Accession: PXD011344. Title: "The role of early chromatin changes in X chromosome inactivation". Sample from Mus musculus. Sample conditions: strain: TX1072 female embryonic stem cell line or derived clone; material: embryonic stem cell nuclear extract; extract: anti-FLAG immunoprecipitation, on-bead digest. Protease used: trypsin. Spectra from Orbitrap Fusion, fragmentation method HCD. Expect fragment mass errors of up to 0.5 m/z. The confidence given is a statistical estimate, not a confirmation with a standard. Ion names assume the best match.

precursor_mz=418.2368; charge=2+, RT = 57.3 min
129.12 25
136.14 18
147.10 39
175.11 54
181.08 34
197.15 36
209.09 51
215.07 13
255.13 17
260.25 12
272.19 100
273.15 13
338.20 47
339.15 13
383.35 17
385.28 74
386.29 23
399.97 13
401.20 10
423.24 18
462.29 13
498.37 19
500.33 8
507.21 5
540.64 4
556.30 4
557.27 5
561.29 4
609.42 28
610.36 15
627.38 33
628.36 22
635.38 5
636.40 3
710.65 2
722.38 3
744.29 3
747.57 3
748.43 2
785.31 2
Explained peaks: y1 (175.11), y2 (272.19), y3 (385.28), y4 (498.37), y5 (627.38), b2 (209.09), b3 (338.20), y2-NH3 (255.13), y5-H2O (609.42), a2 (181.08), a4 (423.24), y3 iso1 (386.29)
Peptide call: (-17.03)-QPEILPR (0.98)
PTMs: cyclisation to pyroglutamate on the N-terminus
Chemical formula: C38H62N10O11
Calculated monoisotopic mass: 834.4600 Da
Error: -1.1 ppm
Bond coverage: 5 of 6
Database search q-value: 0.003
Species: Mus musculus
Measured neutral mass: 834.459 Da